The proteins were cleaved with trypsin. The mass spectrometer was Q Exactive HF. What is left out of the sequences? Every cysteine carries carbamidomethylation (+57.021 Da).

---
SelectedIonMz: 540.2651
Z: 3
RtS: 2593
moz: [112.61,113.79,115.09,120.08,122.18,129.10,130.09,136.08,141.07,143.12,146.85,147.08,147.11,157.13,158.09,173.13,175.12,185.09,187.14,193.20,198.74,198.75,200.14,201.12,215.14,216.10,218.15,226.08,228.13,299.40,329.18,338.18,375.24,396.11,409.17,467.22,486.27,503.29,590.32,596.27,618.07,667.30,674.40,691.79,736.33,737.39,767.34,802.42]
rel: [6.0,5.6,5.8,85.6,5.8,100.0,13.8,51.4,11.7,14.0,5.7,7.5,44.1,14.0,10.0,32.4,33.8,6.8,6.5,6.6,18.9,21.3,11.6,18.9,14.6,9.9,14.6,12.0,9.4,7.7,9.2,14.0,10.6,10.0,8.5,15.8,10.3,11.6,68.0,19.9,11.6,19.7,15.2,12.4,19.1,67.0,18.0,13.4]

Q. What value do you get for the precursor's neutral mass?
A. Multiplying (m/z − 1.00728) by 3 gives a neutral mass of 1617.773 Da.

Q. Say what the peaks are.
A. 120.08 immonium F, 590.32 y5, 737.39 y6, 175.12 y1, 173.13 a2, 596.27 b5, 667.30 b6, 736.33 b7-H2O, 201.12 b2, 467.22 b4, 338.18 b3, 503.29 y4, 375.24 y3, 486.27 y4-NH3, 158.09 y1-NH3, 216.10 SQ internal, 329.18 QSL internal

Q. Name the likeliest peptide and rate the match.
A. {"SLHEEASQFSQSLR": "99%"}

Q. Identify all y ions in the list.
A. y1, y3, y4, y5 and y6.

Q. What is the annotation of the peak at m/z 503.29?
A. That peak, m/z 503.29, is y4: the last 4 residues (QSLR), charge 1+.